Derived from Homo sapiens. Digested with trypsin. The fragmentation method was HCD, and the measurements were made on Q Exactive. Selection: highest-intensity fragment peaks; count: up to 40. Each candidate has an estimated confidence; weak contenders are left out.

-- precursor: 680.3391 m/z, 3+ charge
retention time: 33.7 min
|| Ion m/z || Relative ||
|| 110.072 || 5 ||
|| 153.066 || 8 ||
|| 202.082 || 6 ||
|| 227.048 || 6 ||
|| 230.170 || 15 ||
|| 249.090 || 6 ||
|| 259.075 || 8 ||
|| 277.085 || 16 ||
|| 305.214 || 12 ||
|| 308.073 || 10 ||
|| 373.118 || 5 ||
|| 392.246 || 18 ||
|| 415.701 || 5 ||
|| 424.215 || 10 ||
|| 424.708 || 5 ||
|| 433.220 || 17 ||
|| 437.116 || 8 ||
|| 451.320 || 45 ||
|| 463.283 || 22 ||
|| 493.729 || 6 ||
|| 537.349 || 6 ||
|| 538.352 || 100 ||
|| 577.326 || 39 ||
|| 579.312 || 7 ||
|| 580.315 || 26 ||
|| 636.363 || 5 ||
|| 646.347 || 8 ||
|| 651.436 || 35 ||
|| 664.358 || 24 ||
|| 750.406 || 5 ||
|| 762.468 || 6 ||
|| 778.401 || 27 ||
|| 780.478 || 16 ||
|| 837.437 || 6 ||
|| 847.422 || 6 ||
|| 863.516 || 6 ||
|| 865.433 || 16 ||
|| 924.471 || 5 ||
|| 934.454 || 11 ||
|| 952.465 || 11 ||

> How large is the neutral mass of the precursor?
2037.995 Da = 3 × (m/z − 1.00728).

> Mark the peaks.
202.082 is internal NS, 249.090 is internal M[+15.9949]E-CO, 259.075 is internal M[+15.9949]E-H2O, 277.085 is internal M[+15.9949]E, 305.214 is cleaved tag, 308.073 is internal C[+57.0215]M[+15.9949], 392.246 is b1, 437.116 is internal C[+57.0215]M[+15.9949]E, 451.320 is y1, 463.283 is b2, 538.352 is y2, 577.326 is b3, 636.363 is a4, 646.347 is b4-H2O, 651.436 is y3, 664.358 is b4, 750.406 is a5, 762.468 is y4-H2O, 778.401 is b5, 780.478 is y4, 837.437 is a6, 847.422 is b6-H2O, 863.516 is y5-CH4SO, 865.433 is b6, 924.471 is a7, 934.454 is b7-H2O, 952.465 is b7

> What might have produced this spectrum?
[+304.2071]-SANSNSSC[+57.0215]M[+15.9949]ELSK[+304.2071]
Confidence: 0.99
Lower-ranked matches: none close